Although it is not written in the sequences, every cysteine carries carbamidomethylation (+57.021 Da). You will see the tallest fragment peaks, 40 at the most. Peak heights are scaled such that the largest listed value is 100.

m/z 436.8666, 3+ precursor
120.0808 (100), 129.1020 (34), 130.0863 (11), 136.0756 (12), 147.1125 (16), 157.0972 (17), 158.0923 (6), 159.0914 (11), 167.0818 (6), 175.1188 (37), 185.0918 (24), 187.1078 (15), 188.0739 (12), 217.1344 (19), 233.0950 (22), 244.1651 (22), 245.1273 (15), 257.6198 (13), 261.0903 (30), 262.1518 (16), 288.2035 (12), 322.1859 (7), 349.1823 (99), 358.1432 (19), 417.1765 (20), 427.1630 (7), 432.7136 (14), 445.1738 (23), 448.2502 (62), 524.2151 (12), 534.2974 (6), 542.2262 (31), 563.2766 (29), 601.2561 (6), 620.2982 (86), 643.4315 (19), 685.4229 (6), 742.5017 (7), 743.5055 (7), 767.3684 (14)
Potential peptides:
1. MEPSPFGDVSSR - 0.99
Theoretical neutral mass: 1307.5816 Da
Precursor error: -2.8 ppm
Backbone bonds with an ion: 10 of 11
Source protein: Akirin-2 (AKIRIN2, Q53H80)
Location: 64-75
Organism: Homo sapiens
Observed mass: 1307.578 Da
Matched peaks:
m/z 120.08: F immonium
m/z 349.18: y3
m/z 620.30: y6
m/z 448.25: y4
m/z 175.12: y1
m/z 542.23: b5
m/z 261.09: b2
m/z 563.28: y5
m/z 185.09: PS internal
m/z 445.17: b4
m/z 233.10: a2
m/z 417.18: a4
m/z 358.14: b3
m/z 157.10: PS-CO internal
m/z 262.15: y2
m/z 187.11: VS internal
m/z 245.13: y2-NH3
m/z 432.71: y8^2
m/z 767.37: y7
m/z 524.22: b5-H2O
m/z 427.16: b4-H2O
m/z 167.08: PS-H2O internal
m/z 601.26: PSPFGD internal
m/z 158.09: y1-NH3

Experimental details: Species sampled: Homo sapiens. Protease used: trypsin. Precursor fragmentation: HCD.